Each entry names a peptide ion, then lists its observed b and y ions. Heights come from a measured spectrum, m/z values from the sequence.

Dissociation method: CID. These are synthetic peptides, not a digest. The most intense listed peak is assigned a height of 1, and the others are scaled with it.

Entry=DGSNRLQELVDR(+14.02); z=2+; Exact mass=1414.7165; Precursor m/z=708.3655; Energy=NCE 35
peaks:
516.314 (0.05) <y4+>, 530.232 (0.01) <b5+>
622.341 (0.02) <y10++>, 643.316 (0.03) <b6+>
645.357 (0.02) <y5+>, 650.852 (1.00) <y11++>
771.374 (0.01) <b7+>, 773.415 (0.02) <y6+>
886.499 (0.04) <y7+>, 900.417 (0.04) <b8+>
1013.501 (0.02) <b9+>, 1112.569 (0.07) <b10+>
1227.596 (0.15) <b11+>
END

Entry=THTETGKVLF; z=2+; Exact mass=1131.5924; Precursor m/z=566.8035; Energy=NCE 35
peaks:
166.086 (0.04) <y1+>, 239.114 (0.37) <b2+>
279.170 (0.12) <y2+>, 285.630 (0.01) <b5++>
314.140 (0.01) <b6++>, 340.162 (0.08) <b3+>
378.239 (0.04) <y3+>, 427.722 (0.06) <b8++>
469.204 (0.14) <b4+>, 484.264 (1.00) <b9++>
506.334 (0.03) <y4+>, 516.280 (0.10) <y9++>
570.252 (0.01) <b5+>, 627.273 (0.04) <b6+>
664.403 (0.07) <y6+>, 755.368 (0.12) <b7+>
793.445 (0.11) <y7+>, 854.437 (0.15) <b8+>
894.493 (0.50) <y8+>, 967.521 (0.09) <b9+>
END

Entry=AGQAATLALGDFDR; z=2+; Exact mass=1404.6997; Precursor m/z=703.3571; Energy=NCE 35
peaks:
257.124 (0.03) <b3+>, 290.146 (0.02) <y2+>
328.162 (0.04) <b4+>, 399.199 (0.08) <b5+>
437.214 (0.08) <y3+>, 500.246 (0.05) <b6+>
552.241 (0.24) <y4+>, 609.263 (1.00) <y5+>
613.330 (0.16) <b7+>, 639.328 (0.03) <y12++>
667.839 (0.07) <y13++>, 684.367 (0.22) <b8+>
722.347 (0.40) <y6+>, 793.384 (0.55) <y7+>
797.452 (0.48) <b9+>, 854.473 (0.14) <b10+>
906.468 (0.20) <y8+>, 969.500 (0.05) <b11+>
1007.516 (0.29) <y9+>, 1078.553 (0.11) <y10+>
1116.568 (0.02) <b12+>, 1149.590 (0.06) <y11+>
1231.595 (0.03) <b13+>
END

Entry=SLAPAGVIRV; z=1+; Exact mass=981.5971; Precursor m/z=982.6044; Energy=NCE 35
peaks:
369.213 (0.02) <b4+>, 387.271 (0.06) <y3+>
440.250 (0.02) <b5+>, 486.340 (0.02) <y4+>
497.272 (0.09) <b6+>, 543.361 (0.09) <y5+>
596.340 (0.29) <b7+>, 614.398 (0.04) <y6+>
709.424 (0.14) <b8+>, 711.451 (0.44) <y7+>
782.488 (0.20) <y8+>, 865.525 (1.00) <b9+>
895.572 (0.06) <y9+>
END

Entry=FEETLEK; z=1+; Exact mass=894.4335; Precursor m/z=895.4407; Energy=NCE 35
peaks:
276.155 (0.10) <y2+>, 277.118 (0.31) <b2+>
389.239 (0.36) <y3+>, 406.161 (0.53) <b3+>
490.287 (0.92) <y4+>, 507.209 (0.34) <b4+>
619.330 (1.00) <y5+>, 620.293 (0.43) <b5+>
748.372 (0.09) <y6+>, 749.335 (0.39) <b6+>
END

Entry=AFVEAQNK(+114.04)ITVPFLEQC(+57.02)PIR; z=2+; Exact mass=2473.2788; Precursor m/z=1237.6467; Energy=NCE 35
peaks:
545.286 (0.02) <y4+>, 646.320 (0.01) <b6+>
673.345 (0.03) <y5+>, 760.362 (0.02) <b7+>
780.414 (0.01) <b13++>, 802.388 (0.05) <y6+>
915.472 (0.04) <y7+>, 1002.500 (0.04) <b8+>
1014.538 (0.03) <y16++>, 1062.540 (0.02) <y8+>
1115.584 (0.09) <b9+>, 1128.594 (0.01) <y18++>
1159.593 (1.00) <y9+>, 1216.632 (0.04) <b10+>
1258.661 (0.10) <y10+>, 1315.700 (0.31) <b11+>
1359.709 (0.23) <y11+>, 1472.793 (0.09) <y12+>
1559.822 (0.01) <b13+>, 1672.906 (0.02) <b14+>
1714.931 (0.02) <y13+>, 1828.974 (0.02) <y14+>
END

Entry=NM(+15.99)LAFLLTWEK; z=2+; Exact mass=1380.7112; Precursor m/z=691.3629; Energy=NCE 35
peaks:
262.086 (0.45) <b2+>, 276.155 (0.07) <y2+>
375.170 (0.42) <b3+>, 446.207 (0.45) <b4+>
462.235 (0.42) <y3+>, 468.763 (0.03) <y7++>
504.282 (0.03) <y8++>, 560.824 (0.14) <y9++>
563.282 (0.94) <y4+>, 593.275 (0.22) <b5+>
634.341 (0.19) <y10++>, 676.366 (0.62) <y5+>
706.359 (0.14) <b6+>, 789.451 (0.43) <y6+>
819.443 (0.39) <b7+>, 920.491 (0.19) <b8+>
936.519 (1.00) <y7+>, 1007.556 (0.78) <y8+>
1106.570 (0.04) <b9+>, 1120.640 (0.72) <y9+>
1235.613 (0.09) <b10+>
END

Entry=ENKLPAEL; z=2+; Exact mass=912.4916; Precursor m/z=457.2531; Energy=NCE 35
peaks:
132.102 (0.06) <y1+>, 243.140 (0.16) <b4++>
244.093 (0.04) <b2+>, 261.145 (0.12) <y2+>
332.182 (0.03) <y3+>, 335.710 (0.02) <y6++>
372.188 (0.06) <b3+>, 391.706 (0.15) <b7++>
392.732 (0.06) <y7++>, 429.234 (1.00) <y4+>
485.272 (0.17) <b4+>, 542.318 (0.06) <y5+>
653.362 (0.04) <b6+>, 670.413 (0.06) <y6+>
782.404 (0.07) <b7+>
END

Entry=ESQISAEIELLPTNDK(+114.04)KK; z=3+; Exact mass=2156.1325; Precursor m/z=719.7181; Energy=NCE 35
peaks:
472.762 (0.08) <y7++>, 529.304 (0.03) <y8++>
585.846 (0.02) <y9++>, 650.367 (0.05) <y10++>
706.909 (0.05) <y11++>, 771.430 (0.13) <y12++>
806.949 (0.27) <y13++>, 850.465 (1.00) <y14++>
907.007 (0.12) <y15++>, 944.516 (0.01) <y7+>
971.036 (0.02) <y16++>, 987.463 (0.01) <b9+>
1006.021 (0.01) <b17++>
END

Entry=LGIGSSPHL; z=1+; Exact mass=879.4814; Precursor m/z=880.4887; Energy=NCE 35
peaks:
269.161 (0.16) <y2+>, 366.214 (1.00) <y3+>
453.246 (0.10) <y4+>, 515.282 (0.03) <b6+>
540.278 (0.13) <y5+>, 597.299 (0.40) <y6+>
612.335 (0.12) <b7+>, 710.383 (0.43) <y7+>
749.394 (0.96) <b8+>, 767.405 (0.53) <y8+>
END

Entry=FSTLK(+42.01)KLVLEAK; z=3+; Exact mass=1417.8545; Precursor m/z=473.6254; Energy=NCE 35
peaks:
218.150 (0.14) <y2+>, 235.108 (0.09) <b2+>
336.718 (0.02) <y6++>, 347.193 (0.02) <y3+>
400.766 (0.03) <y7++>, 430.766 (0.06) <b7++>
460.277 (0.18) <y4+>, 485.818 (0.08) <y8++>
536.842 (0.01) <b9++>, 542.360 (0.13) <y9++>
559.345 (0.10) <y5+>, 592.884 (1.00) <y10++>
601.363 (0.08) <b10++>, 619.345 (0.05) <b5+>
636.882 (0.49) <b11++>, 672.429 (0.04) <y6+>
747.440 (0.02) <b6+>, 800.524 (0.01) <y7+>
860.524 (0.02) <b7+>, 959.592 (0.01) <b8+>
END

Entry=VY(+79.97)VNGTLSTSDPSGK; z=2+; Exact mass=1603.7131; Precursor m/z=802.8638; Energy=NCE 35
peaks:
291.166 (0.03) <y3+>, 343.105 (0.54) <b2+>
388.219 (0.64) <y4+>, 389.682 (0.02) <y8++>
442.174 (0.36) <b3+>, 446.225 (0.02) <y9++>
503.246 (0.17) <y5+>, 525.259 (0.05) <y11++>
556.217 (0.25) <b4+>, 582.281 (0.02) <y12++>
590.278 (0.24) <y6+>, 613.238 (0.12) <b5+>
631.815 (0.03) <y13++>, 691.326 (0.38) <y7+>
714.286 (0.18) <b6+>, 753.330 (0.18) <y14++>
778.358 (1.00) <y8+>, 827.370 (0.25) <b7+>
891.442 (0.60) <y9+>, 914.402 (0.08) <b8+>
992.490 (0.20) <y10+>, 1015.450 (0.05) <b9+>
1049.511 (0.63) <y11+>, 1102.482 (0.03) <b10+>
1163.554 (0.62) <y12+>, 1217.509 (0.48) <b11+>
1262.622 (0.55) <y13+>, 1314.561 (0.07) <b12+>
1401.593 (0.02) <b13+>, 1458.615 (0.02) <b14+>
END

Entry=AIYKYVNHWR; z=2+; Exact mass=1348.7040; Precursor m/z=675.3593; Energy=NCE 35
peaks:
348.192 (0.08) <b3+>, 361.198 (0.17) <y2+>
437.720 (0.05) <y6++>, 476.287 (0.06) <b4+>
498.257 (0.13) <y3+>, 501.767 (0.32) <y7++>
583.299 (1.00) <y8++>, 588.303 (0.04) <b9++>
612.300 (0.31) <y4+>, 639.350 (0.26) <b5+>
711.369 (0.43) <y5+>, 738.419 (0.10) <b6+>
852.461 (0.05) <b7+>, 874.432 (0.97) <y6+>
989.520 (0.14) <b8+>, 1002.527 (0.17) <y7+>
1165.590 (0.12) <y8+>, 1175.600 (0.11) <b9+>
END

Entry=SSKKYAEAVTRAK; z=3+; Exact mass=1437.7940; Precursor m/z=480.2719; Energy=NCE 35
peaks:
147.113 (0.05) <y1+>, 175.071 (0.06) <b2+>
216.134 (0.02) <b4++>, 218.150 (0.03) <y2+>
238.153 (0.03) <y4++>, 287.687 (0.13) <y5++>
303.166 (0.05) <b3+>, 323.206 (0.57) <y6++>
333.184 (0.05) <b6++>, 374.251 (0.30) <y3+>
387.727 (0.13) <y7++>, 397.706 (0.13) <b7++>
423.246 (0.10) <y8++>, 433.224 (0.33) <b8++>
475.299 (0.71) <y4+>, 504.777 (0.14) <y9++>
533.282 (0.02) <b10++>, 568.825 (1.00) <y10++>
574.367 (0.76) <y5+>, 594.325 (0.11) <b5+>
611.333 (0.13) <b11++>, 632.872 (0.51) <y11++>
645.404 (0.60) <y6+>, 646.852 (0.46) <b12++>
665.362 (0.13) <b6+>, 676.388 (0.06) <y12++>
774.447 (0.10) <y7+>, 794.404 (0.22) <b7+>
845.484 (0.03) <y8+>, 865.441 (0.05) <b8+>
1008.547 (0.02) <y9+>
END